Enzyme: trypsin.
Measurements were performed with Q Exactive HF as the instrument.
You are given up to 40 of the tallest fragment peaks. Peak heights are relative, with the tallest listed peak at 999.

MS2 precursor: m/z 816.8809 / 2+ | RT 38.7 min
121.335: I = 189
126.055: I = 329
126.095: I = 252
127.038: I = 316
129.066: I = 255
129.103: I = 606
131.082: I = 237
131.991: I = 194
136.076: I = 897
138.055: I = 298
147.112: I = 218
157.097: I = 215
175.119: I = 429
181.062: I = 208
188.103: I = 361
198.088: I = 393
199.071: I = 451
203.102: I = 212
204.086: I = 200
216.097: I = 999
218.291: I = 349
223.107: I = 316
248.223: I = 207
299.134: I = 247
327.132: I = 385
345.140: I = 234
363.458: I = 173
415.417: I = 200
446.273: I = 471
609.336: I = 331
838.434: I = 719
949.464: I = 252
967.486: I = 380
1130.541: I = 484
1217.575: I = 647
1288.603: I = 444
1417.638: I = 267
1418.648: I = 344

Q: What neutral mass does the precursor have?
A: Evaluating 2 × (m/z − 1.00728) gives 1631.747 Da.

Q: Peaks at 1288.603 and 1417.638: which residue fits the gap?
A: The difference is 129.035, which corresponds to glutamate (E), residue mass 129.043.

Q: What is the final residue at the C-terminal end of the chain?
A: Arginine [R].

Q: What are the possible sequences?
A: {"NTEASYETQYGITR": "99%"}

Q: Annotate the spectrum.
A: 175.119 is y1 | 446.273 is y4 | 609.336 is y5 | 838.434 is y7 | 967.486 is y8 | 1130.541 is y9 | 1217.575 is y10 | 1288.603 is y11 | 1417.638 is y12 | 216.097 is b2 | 345.140 is b3 | 949.464 is y8-H2O | 198.088 is b2-H2O | 199.071 is b2-NH3 | 327.132 is b3-H2O | 188.103 is a2 | 136.076 is immonium Y | 1418.648 is y12 isotope

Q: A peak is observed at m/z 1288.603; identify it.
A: The peak at m/z 1288.603 belongs to y11, i.e. the last 11 residues (ASYETQYGITR), charge 1+.

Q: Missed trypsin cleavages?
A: There are none.

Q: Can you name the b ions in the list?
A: b2 and b3.